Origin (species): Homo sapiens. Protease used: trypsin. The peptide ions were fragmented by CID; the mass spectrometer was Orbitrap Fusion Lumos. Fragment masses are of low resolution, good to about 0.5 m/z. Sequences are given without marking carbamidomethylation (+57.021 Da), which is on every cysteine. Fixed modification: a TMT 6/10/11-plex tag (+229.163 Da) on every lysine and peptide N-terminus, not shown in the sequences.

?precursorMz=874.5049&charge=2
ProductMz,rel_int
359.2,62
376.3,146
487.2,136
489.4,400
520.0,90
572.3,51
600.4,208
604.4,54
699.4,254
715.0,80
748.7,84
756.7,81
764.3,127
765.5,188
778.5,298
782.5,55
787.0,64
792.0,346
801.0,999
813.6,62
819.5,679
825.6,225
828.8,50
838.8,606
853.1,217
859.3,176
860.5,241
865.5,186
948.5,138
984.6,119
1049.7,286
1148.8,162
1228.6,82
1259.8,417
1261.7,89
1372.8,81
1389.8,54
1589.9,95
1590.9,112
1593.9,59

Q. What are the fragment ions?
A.
376.3 → y1+ +K
489.4 → y2+ +I
604.4 → y3+ +D
764.3 → y4+ +C
948.5 → y6+ +AL
1049.7 → y7+ +T
1148.8 → y8+ +V
1261.7 → y9+ +L
1389.8 → y10+ +Q
487.2 → b2+ +EQ
600.4 → b3+ +L
699.4 → b4+ +V
984.6 → b7+ +TAL
1259.8 → b9+ +CD
1372.8 → b10+ +I
860.5 → y5-NH3+
782.5 → b5-H2O+
572.3 → a3+
865.5 → p-H2O++

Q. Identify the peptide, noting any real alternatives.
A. EQLVTALCDIK
ID confidence: firm, 99%

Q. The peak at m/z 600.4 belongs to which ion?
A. mz=600.4; ion=b3+; description=the first 3 residues (EQL), charge 1+

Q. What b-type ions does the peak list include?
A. b2, b3, b4, b7, b9 and b10.